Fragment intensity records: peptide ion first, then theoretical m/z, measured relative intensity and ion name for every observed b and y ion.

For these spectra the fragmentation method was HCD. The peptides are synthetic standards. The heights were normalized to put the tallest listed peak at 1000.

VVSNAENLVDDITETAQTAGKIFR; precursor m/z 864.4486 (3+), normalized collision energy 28
175.119 79 "y1"
199.144 530 "b2"
286.176 121 "b3"
322.187 58 "y2"
400.219 33 "b4"
435.271 76 "y3"
471.256 181 "b5"
546.812 35 "y10++"
600.299 57 "b6"
620.388 84 "y5"
661.857 54 "y12++"
691.425 82 "y6"
714.342 54 "b7"
775.912 106 "y14++"
792.473 50 "y7"
827.426 82 "b8"
833.426 626 "y15++"
882.960 922 "y16++"
920.531 78 "y8"
939.502 383 "y17++"
991.568 84 "y9"
996.523 641 "y18++"
1061.045 636 "y19++"
1092.616 118 "y10"
1096.563 408 "y20++"
1135.579 41 "b22++"
1153.585 214 "y21++"
1197.101 1000 "y22++"
1322.706 86 "y12"
1550.817 54 "y14"

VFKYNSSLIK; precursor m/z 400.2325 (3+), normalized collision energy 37
147.113 1000 "y1"
247.144 140 "b2"
260.197 513 "y2"
370.192 39 "b6++"
373.281 168 "y3"
460.313 199 "y4"
476.777 155 "y8++"
547.345 315 "y5"
661.388 317 "y6"
824.451 775 "y7"
952.546 69 "y8"

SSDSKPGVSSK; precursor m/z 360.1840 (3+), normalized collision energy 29
147.113 69 "y1"
175.071 294 "b2"
234.145 62 "y2"
287.663 86 "y6++"
290.098 13 "b3"
321.177 158 "y3"
351.711 49 "y7++"
395.227 104 "y8++"
420.245 14 "y4"
452.740 157 "y9++"
477.267 108 "y5"
496.256 121 "y10++"
574.320 1000 "y6"
702.414 62 "y7"
789.446 45 "y8"

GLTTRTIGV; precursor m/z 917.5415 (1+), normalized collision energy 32
171.113 92 "b2"
175.108 57 "y2"
272.160 287 "b3"
373.208 95 "b4"
389.239 68 "y4"
529.309 1000 "b5"
545.341 156 "y5"
630.357 367 "b6"
646.388 215 "y6"
743.441 227 "b7"
747.436 108 "y7"

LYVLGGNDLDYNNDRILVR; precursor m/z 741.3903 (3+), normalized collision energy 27
175.119 40 "y1"
274.187 3 "y2"
277.155 613 "b2"
328.732 6 "y5++"
376.223 267 "b3"
387.271 6 "y3"
489.307 17 "b4"
500.288 6 "y8++"
500.355 5 "y4"
546.329 6 "b5"
581.820 161 "y9++"
639.333 33 "y10++"
656.457 34 "y5"
695.875 104 "y11++"
753.389 30 "y12++"
810.410 42 "y13++"
832.420 2 "b8"
838.921 180 "y14++"
867.432 1000 "y15++"
923.974 705 "y16++"
973.508 452 "y17++"
999.569 1 "y8"
1055.040 42 "y18++"
1162.633 11 "y9"
1277.660 1 "y10"

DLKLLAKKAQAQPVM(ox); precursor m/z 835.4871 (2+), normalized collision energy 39
166.053 774 "y1"
229.118 72 "b2"
265.122 418 "y2"
357.213 148 "b3"
362.174 1000 "y3"
470.297 650 "b4"
490.233 32 "y4"
583.381 179 "b5"
590.874 12 "b11++"
654.419 151 "b6"
654.904 36 "b12++"
703.430 15 "b13++"
782.513 62 "b7"
888.461 25 "y8"
910.608 45 "b8"
981.646 69 "b9"
1016.556 13 "y9"
1087.593 26 "y10"
1109.704 50 "b10"
1180.741 46 "b11"
1200.677 20 "y11"
1308.800 68 "b12"